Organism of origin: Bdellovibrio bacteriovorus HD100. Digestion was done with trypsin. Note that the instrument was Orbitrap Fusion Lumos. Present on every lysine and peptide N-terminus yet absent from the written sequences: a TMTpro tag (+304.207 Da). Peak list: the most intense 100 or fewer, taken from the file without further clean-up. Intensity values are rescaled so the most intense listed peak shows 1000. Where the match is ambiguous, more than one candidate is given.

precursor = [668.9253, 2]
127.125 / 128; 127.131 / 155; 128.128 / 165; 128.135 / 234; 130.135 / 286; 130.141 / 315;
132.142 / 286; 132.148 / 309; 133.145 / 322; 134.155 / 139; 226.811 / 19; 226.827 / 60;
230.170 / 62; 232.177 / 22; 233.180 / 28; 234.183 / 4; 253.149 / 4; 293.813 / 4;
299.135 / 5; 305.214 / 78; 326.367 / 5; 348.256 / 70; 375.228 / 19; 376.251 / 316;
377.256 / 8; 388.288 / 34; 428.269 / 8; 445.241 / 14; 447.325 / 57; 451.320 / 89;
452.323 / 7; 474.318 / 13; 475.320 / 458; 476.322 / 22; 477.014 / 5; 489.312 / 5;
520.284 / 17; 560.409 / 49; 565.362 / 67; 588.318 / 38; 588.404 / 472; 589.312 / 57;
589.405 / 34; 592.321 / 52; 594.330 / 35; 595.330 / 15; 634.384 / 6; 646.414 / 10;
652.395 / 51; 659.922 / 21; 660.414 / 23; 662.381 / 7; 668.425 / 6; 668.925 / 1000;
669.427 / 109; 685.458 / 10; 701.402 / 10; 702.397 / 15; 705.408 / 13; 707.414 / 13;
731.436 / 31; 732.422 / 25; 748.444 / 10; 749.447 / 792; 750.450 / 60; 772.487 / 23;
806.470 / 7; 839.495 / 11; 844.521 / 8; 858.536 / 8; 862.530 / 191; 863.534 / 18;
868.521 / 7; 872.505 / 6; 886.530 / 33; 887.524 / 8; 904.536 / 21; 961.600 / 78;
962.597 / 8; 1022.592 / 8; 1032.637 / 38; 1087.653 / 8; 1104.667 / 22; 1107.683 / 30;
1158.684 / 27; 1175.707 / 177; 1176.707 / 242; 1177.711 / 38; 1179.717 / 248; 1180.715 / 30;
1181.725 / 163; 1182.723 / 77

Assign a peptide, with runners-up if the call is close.
AVLPSNK
Chance of being right: 99%
Alternative assignments: none close

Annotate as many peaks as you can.
451.32 -> y1 | 565.36 -> y2 | 652.40 -> y3 | 749.45 -> y4 | 375.23 -> y4^2 | 862.53 -> y5 | 961.60 -> y6 | 376.25 -> b1 | 475.32 -> b2 | 588.40 -> b3 | 685.46 -> b4 | 772.49 -> b5 | 886.53 -> b6 | 634.38 -> y3-H2O | 731.44 -> y4-H2O | 732.42 -> y4-NH3 | 844.52 -> y5-H2O | 868.52 -> b6-H2O | 348.26 -> a1 | 447.33 -> a2 | 560.41 -> a3 | 858.54 -> a6 | 659.92 -> precursor-H2O^2 | 660.41 -> precursor-NH3^2 | 668.93 -> precursor^2 | 299.14 -> internal-PSN | 305.21 -> cleaved tag | 127.13 -> reporter | 127.13 -> reporter | 128.13 -> reporter | 128.14 -> reporter | 130.14 -> reporter | 130.14 -> reporter | 132.14 -> reporter | 132.15 -> reporter | 133.15 -> reporter | 134.16 -> reporter | 377.26 -> b1 isotope | 452.32 -> y1 isotope | 476.32 -> b2 isotope | 589.41 -> b3 isotope | 669.43 -> precursor^2 isotope | 750.45 -> y4 isotope | 863.53 -> y5 isotope | 962.60 -> y6 isotope

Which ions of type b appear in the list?
b1, b2, b3, b4, b5 and b6.